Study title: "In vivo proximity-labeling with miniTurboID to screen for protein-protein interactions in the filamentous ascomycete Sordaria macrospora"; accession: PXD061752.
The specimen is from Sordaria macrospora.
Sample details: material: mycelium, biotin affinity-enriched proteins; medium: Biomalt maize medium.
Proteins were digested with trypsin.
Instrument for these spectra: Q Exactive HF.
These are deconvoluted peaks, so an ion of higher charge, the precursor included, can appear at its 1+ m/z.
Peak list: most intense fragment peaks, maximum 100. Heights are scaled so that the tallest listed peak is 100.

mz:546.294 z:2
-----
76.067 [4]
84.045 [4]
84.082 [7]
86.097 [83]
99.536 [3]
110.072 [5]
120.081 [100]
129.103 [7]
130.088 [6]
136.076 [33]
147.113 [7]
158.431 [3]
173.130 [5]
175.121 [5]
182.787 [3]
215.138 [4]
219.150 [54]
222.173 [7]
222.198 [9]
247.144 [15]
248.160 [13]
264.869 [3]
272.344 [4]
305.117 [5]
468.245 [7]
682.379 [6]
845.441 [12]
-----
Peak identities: y1 (147.113); y2 (248.160); y4 (468.245); y6 (682.379); y7 (845.441); b2 (247.144); y1-H2O (129.103); y1-NH3 (130.088); a2 (219.150); int TI (215.138); imm K-NH3 (84.082); imm L/I (86.097); imm F (120.081); imm Y (136.076)
Peptide call: VFYTIGYTK
Probability correct: 99%
Elemental formula: C54H78N10O14
Monoisotopic mass: 1090.5699 Da
Matched intensity: 85%
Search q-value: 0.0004
From protein: Membrane-associated proteins in eicosanoid and glutathione metabolism (SMACR_04010, A0A8S8ZQD2)
Location: 106-114
Organism: Sordaria macrospora
Observed mass: 1090.573 Da
Order taken from the database: V1-F2, T4-I5, G6-Y7